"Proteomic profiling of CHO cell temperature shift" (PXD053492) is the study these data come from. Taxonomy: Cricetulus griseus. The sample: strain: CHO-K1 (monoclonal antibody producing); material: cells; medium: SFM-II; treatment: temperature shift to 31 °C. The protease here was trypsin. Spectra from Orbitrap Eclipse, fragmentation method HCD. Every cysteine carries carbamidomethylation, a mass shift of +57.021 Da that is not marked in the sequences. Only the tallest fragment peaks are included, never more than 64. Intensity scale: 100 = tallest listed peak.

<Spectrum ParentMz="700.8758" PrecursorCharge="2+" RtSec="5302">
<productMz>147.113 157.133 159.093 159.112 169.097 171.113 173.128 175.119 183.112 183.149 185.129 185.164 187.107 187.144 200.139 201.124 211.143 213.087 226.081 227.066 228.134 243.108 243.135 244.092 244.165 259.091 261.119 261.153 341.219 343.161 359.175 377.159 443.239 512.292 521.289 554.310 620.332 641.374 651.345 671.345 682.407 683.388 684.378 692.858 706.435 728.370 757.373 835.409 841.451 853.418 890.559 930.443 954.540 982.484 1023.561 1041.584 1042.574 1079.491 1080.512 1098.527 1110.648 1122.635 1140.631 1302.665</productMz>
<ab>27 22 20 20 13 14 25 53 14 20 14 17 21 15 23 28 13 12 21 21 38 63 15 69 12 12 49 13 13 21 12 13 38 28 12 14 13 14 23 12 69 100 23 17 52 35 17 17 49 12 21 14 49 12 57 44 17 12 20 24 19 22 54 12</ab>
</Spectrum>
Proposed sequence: KGAWPSTLLSVQN [0.99]
PTMs: none; Calculated mass: 1399.7460 Da; Precursor error: -6.4 ppm; Share of listed intensity explained: 36%; Bond coverage: 6 of 12; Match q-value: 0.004; Precursor neutral mass: 1399.737 Da; Cleavage: one end was not made by the enzyme; Order not shown by the fragments: K1-W4, P5-T7, Q12-N13
Fragment ions:
159.09	Imm-W
169.10	b2-17
243.11	y2-18
244.09	y2-17
261.12	y2
343.16	y3-17
443.24	b4
521.29	b10(2+)
728.37	b7
841.45	b8
954.54	b9
1023.56	b10-18
1041.58	b10
1122.64	b11-18
1140.63	b11